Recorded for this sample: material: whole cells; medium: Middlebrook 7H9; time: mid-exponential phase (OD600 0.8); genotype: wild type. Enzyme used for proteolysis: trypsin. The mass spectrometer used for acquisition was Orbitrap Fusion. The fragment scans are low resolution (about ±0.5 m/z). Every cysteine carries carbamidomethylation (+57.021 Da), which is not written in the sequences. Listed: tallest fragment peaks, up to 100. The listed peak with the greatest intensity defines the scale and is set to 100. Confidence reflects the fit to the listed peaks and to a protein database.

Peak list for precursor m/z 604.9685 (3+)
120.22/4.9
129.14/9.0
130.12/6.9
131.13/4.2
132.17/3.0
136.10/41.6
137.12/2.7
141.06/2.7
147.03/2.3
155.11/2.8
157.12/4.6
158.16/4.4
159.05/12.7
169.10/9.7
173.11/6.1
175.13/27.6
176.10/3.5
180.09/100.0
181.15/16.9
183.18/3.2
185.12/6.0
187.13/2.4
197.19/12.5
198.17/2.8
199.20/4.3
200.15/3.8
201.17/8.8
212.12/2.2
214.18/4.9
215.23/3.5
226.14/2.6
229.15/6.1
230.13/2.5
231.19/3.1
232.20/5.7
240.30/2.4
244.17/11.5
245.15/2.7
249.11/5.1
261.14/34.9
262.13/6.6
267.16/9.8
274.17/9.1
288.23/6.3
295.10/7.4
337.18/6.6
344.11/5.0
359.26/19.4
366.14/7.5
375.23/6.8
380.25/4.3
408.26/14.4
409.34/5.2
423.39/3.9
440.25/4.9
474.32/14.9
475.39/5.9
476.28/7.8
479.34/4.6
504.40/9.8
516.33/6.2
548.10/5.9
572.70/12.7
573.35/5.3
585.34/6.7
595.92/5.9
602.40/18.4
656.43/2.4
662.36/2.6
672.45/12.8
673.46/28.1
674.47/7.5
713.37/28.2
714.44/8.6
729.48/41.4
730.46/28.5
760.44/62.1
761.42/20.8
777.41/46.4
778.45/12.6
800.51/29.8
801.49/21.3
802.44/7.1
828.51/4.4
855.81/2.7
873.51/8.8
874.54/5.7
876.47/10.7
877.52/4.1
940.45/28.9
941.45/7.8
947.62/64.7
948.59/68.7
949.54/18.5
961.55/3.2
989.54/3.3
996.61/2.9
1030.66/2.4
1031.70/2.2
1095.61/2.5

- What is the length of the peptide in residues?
  Its length is 16 residues.

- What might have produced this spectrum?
  RM(+15.99)SLTGDYLSAQDALR
Certainty: 0.99

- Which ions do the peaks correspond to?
  129.14 a1
136.10 immonium Y
157.12 y1-H2O
175.13 y1
180.09 y3 2+
288.23 y2
359.26 y3
474.32 y4
475.39 y4 isotope
504.40 b4
585.34 y5-NH3
602.40 y5
662.36 b6
673.46 y6
674.47 y6 isotope
760.44 y7
761.42 y7 isotope
777.41 b7
778.45 b7 isotope
873.51 y8
874.54 y8 isotope
940.45 b8
941.45 b8 isotope

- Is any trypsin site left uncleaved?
  1; cleavage was missed after R1.

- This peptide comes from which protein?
  Enoyl-CoA hydratase, EchA16_2 (echA16, I7G714), residues 154 to 169 (not unique: other genes encoding it, 1).